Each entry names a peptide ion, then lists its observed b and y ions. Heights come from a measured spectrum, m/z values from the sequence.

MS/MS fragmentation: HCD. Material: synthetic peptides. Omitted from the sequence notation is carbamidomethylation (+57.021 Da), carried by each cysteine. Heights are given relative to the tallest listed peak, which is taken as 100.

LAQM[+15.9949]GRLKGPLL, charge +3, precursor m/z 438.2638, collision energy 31
	132.1019;10 = y_1
	185.1284;18 = b_2
	245.1860;2 = y_2
	342.2387;5 = y_3
	399.2602;7 = y_4
	427.2845;2 = y_8^2
	486.2764;2 = b_9^2
	500.8022;10 = y_9^2
	527.3552;3 = y_5
	534.8028;9 = b_10^2
	564.8315;46 = y_10^2
	591.3448;5 = b_11^2
	600.3501;100 = y_11^2
	673.3450;2 = b_6
	853.5618;3 = y_8
	1000.5972;3 = y_9

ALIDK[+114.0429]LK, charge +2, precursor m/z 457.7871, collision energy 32
	147.1128;4 = y_1
	185.1284;31 = b_2
	260.1969;6 = y_2
	298.2125;1 = b_3
	365.7265;5 = y_5^2
	422.2686;2 = y_6^2
	502.3347;22 = y_3
	617.3617;68 = y_4
	730.4457;100 = y_5
	843.5298;5 = y_6

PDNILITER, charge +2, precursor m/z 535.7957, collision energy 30
	175.1190;13 = y_1
	213.0870;30 = b_2
	304.1616;3 = y_2
	327.1299;60 = b_3
	405.2092;25 = y_3
	440.2140;25 = b_4
	518.2933;51 = y_4
	553.2980;13 = b_5
	631.3774;100 = y_5
	666.3821;4 = b_6
	744.4614;22 = y_6
	858.5043;48 = y_7
	973.5313;52 = y_8

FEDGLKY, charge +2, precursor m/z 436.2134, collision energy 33
	182.0812;27 = y_1
	277.1183;33 = b_2
	310.1761;100 = y_2
	392.1452;6 = b_3
	423.2602;6 = y_3
	449.1667;5 = b_4
	480.2816;28 = y_4
	595.3086;49 = y_5
	724.3512;31 = y_6

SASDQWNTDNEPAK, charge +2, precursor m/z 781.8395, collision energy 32
	147.1128;18 = y_1
	159.0764;43 = b_2
	218.1499;11 = y_2
	246.1084;14 = b_3
	315.2027;100 = y_3
	361.1354;15 = b_4
	444.2453;11 = y_4
	489.1940;14 = b_5
	558.2882;29 = y_5
	673.3151;25 = y_6
	675.2733;7 = b_6
	774.3629;44 = y_7
	789.3162;2 = b_7
	888.4058;87 = y_8
	1074.4851;72 = y_9
	1202.5437;9 = y_10
	1317.5706;11 = y_11
	1404.6027;8 = y_12

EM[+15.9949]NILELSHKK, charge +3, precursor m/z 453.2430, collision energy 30
	147.1128;27 = y_1
	250.1530;9 = y_4^2
	275.2078;23 = y_2
	277.0853;9 = b_2
	306.6950;23 = y_5^2
	371.2163;20 = y_6^2
	391.1282;10 = b_3
	412.2667;27 = y_3
	427.7584;100 = y_7^2
	484.3004;25 = y_8^2
	499.2987;57 = y_4
	504.2122;22 = b_4
	541.3218;54 = y_9^2
	612.3828;74 = y_5
	614.8395;9 = y_10^2
	617.2963;5 = b_5
	741.4254;75 = y_6
	746.3389;5 = b_6
	854.5094;67 = y_7

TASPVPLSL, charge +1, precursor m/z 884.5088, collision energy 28
	219.1339;5 = y_2
	260.1241;3 = b_3
	332.2180;2 = y_3
	357.1768;5 = b_4
	429.2708;100 = y_4
	456.2453;15 = b_5
	528.3392;1 = y_5
	553.2980;2 = b_6
	625.3920;17 = y_6
	666.3821;6 = b_7
	712.4240;7 = y_7
	753.4141;4 = b_8